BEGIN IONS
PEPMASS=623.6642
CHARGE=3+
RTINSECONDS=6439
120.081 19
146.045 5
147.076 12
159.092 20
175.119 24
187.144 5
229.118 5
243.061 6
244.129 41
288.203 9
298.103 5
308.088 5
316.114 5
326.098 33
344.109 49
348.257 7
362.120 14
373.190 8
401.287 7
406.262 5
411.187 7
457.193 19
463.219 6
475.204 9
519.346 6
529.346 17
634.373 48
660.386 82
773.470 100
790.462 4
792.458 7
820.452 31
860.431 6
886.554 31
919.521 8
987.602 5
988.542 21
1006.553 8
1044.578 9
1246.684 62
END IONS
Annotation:
120.081: imm(F)
147.076: y1
159.092: imm(W)
244.129: y2
406.262: b1
463.219: internal SFVE
519.346: b2
634.373: b3
792.458: a4
820.452: b4
919.521: b5
988.542: b6-H2O
1006.553: b6
First choice: [+304.2071]-TIDWVSFVEIMPQ - 99%
PTMs: a TMTpro tag on the N-terminus
Molecular formula: C81[13C]7H134N16[15N]2O24S
Monoisotopic mass: 1867.9715 Da
Precursor mass error: -0.4 ppm
Backbone bonds with an ion: 8 of 12
Stretches of unproven order: F7-M11

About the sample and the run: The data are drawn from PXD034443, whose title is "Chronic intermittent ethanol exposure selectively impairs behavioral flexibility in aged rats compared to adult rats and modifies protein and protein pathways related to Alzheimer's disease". In terms of species, the sample is from Rattus norvegicus. Recorded for this sample: material: hippocampus; time: aged (70 weeks old at start); tmt mix: ethanol gavage and water gavage rats; fraction: 8. enzyme=trypsin. The peptides were measured on Q Exactive HF.